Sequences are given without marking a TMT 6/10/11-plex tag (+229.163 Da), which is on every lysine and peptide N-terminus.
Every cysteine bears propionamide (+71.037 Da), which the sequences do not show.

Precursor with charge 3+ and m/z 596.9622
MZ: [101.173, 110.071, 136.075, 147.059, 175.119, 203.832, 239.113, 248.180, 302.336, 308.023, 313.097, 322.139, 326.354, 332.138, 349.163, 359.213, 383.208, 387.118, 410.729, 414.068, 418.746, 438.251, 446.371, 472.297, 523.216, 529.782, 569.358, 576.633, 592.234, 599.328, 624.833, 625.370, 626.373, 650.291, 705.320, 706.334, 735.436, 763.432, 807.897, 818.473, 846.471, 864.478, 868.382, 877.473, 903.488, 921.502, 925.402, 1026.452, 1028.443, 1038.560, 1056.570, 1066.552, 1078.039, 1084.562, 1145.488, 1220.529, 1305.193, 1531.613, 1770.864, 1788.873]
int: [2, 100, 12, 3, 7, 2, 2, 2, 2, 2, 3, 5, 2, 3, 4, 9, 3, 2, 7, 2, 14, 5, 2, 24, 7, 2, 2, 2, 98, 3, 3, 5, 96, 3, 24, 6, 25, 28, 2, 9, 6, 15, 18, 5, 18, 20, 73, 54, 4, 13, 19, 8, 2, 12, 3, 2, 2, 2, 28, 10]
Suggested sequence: ELPGHTGYLS[-18.0106]CCR
Estimated probability: 0.90
Precursor mass error: -0.1 ppm | Matched intensity: 84% | Bonds covered: 12 of 12 | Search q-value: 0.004 | Observed mass: 1787.865 Da | Order taken from the database: none
Annotation:
ion	m/z
imm(H)	110.071
imm(Y)	136.075
y1	175.119
HT internal	239.113
TGY internal	322.139
y2-NH3	332.138
y2	349.163
b1	359.213
b2	472.297
y3	523.216
y4	592.234
b9++	599.328
b10-H2O++	624.833
b4	626.373
y11-H2O++	650.291
y5	705.320
a5	735.436
b5	763.432
b6-H2O	846.471
b6	864.478
y6	868.382
b7-H2O	903.488
b7	921.502
y7	925.402
y8	1026.452
a8	1056.570
b8-H2O	1066.552
b8	1084.562
y10	1220.529
precursor	1788.873

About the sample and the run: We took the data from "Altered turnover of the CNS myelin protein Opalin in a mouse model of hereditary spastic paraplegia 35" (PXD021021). The specimen is from Mus musculus. The sample: material: brain myelin; mixed conditions: wild type and FA2H knockout at 6, 13 and 17 months. Protease used: trypsin. Measured on LTQ Orbitrap Velos. Charge deconvolution was applied to those fragments whose charge was readable.